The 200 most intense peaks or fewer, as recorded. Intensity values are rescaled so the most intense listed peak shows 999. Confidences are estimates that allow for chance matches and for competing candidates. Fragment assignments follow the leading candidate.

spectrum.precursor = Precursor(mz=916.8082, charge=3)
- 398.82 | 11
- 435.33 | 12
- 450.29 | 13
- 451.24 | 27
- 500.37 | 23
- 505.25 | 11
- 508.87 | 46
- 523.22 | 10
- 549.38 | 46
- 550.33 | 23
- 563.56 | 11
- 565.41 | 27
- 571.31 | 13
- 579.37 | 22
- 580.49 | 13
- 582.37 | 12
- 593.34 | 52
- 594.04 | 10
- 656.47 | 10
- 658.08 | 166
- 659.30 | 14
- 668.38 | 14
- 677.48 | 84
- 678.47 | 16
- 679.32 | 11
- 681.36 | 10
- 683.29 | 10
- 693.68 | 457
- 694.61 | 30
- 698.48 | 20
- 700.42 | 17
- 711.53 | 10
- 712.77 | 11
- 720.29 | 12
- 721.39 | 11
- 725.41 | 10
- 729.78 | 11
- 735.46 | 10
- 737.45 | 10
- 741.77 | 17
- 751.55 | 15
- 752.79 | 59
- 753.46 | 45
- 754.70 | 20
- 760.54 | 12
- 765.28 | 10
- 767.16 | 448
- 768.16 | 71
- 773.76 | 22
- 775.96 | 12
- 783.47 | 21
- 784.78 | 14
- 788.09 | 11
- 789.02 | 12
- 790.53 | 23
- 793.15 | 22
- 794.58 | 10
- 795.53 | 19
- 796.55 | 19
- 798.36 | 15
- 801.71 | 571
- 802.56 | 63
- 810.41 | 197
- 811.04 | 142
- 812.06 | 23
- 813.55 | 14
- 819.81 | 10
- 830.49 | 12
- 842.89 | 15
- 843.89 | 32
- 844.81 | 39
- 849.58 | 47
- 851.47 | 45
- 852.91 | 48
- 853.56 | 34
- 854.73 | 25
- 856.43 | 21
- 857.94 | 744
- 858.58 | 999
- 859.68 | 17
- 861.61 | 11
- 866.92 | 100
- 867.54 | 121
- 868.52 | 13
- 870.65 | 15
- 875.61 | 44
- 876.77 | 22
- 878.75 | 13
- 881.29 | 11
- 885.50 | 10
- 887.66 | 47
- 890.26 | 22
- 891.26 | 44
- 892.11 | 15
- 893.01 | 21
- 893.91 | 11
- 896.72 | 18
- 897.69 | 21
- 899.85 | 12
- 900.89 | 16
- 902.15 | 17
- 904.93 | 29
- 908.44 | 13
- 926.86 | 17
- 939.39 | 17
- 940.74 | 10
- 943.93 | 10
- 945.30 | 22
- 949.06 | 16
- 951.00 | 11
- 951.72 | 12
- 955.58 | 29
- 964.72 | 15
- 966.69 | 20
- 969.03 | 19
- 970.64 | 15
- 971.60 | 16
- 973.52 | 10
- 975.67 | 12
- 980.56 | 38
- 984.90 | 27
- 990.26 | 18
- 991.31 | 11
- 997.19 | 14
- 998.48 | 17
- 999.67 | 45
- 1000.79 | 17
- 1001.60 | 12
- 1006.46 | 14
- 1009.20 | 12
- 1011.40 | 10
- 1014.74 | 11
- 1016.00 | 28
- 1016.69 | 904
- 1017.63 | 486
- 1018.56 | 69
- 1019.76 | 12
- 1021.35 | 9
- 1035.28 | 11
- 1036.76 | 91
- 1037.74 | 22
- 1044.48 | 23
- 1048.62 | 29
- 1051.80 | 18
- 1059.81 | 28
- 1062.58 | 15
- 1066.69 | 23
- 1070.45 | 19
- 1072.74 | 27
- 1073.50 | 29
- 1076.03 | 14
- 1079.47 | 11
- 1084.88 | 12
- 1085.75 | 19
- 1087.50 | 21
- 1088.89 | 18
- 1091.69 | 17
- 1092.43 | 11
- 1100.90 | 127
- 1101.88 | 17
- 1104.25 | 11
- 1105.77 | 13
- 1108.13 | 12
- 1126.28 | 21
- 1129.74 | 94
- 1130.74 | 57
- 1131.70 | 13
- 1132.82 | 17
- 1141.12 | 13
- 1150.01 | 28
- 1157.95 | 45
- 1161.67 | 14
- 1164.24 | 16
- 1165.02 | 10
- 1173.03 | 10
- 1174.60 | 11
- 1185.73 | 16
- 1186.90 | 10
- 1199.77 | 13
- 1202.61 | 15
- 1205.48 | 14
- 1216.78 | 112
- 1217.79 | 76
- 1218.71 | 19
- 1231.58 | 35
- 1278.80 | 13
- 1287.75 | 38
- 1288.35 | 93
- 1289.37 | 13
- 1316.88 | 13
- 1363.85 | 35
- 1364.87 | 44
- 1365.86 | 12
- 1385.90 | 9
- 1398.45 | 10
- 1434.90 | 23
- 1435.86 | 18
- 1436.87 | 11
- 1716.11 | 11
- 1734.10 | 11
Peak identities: 549.38 is y4+, 677.48 is y5+ +Q, 790.53 is y6+ +L, 1016.69 is y8+ +PE, 1129.74 is y9+ +L, 1216.78 is y10+ +S, 1363.85 is y11+ +F, 1434.90 is y12+ +A, 875.61 is y14++ +WE, 658.08 is b8++, 693.68 is b9++ +A, 767.16 is b10++ +F, 810.41 is b11++ +S, 1036.76 is b15++, 1100.90 is b16++ +Q, 1287.75 is b19++ +NFL, 801.71 is b11-H2O++, 857.94 is b12-H2O++, 678.47 is y5+ isotope, 1017.63 is y8+ isotope, 1130.74 is y9+ isotope, 1217.79 is y10+ isotope, 1435.86 is y12+ isotope
Match: [TMTpro]-EHEIGEWEAFSLPELQNFLR, probability 0.99
Modified residues: a TMTpro tag on the N-terminus; Chemical formula: C120[13C]7H187N29[15N]2O37; Monoisotopic mass: 2747.3880 Da; Mass error: +5.4 ppm; Bond coverage: 10 of 19; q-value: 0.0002; Source protein: Ras association domain-containing protein 3 (RASSF3, Q86WH2); Position in protein: 184-203; Taxon: Homo sapiens; Stretches of unproven order: E1-E6, W7-E8, P13-E14, N17-L19

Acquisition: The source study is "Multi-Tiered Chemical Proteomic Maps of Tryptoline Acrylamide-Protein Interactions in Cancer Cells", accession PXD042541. Sampled organism(s): Homo sapiens. The study maps protein targets of stereochemically defined, alkyne-tagged tryptoline acrylamide electrophiles (stereoprobes) in human cancer cells. It combines protein-directed and cysteine-directed activity-based protein profiling of compound-treated cells. Each run appears to combine several compound treatments in one multiplexed sample. Proteins were subjected to digestion with trypsin. Fragmentation used: CID. Fragments were measured at unit resolution, so match them within 0.5 m/z.